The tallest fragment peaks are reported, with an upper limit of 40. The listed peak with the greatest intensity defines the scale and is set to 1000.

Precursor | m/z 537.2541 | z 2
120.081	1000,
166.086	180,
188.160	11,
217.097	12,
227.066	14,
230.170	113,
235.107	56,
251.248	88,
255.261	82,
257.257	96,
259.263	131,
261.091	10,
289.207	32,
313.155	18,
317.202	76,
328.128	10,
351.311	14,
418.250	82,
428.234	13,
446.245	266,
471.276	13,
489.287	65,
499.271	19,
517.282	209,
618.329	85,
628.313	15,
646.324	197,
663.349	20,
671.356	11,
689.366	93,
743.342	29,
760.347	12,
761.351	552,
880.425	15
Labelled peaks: y1 +F 166.086; y2 +F 313.155; b1 +[+229.1629]-S 317.202; b2 +E 446.245; b3 +A 517.282; b4 +E 646.324; b5 +D 761.351; b2-H2O 428.234; b3-H2O 499.271; b4-H2O 628.313; b5-H2O 743.342; a1 289.207; a2 418.250; a3 489.287; a4 618.329; imm F 120.081; whole tag 230.170
Peptide call: [+229.1629]-SEAEDFF
Estimated confidence: near certain
Chemical formula: C46[13C]4H69N8[15N]O17
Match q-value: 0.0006
Measured neutral mass: 1072.494 Da
Order not shown by the fragments: none

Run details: The analysed material came from Lathyrus oleraceus subsp. oleraceus. Recorded for this sample: material: seed protein isolate. Proteins were cut into peptides with trypsin. The instrument in this experiment was Q Exactive.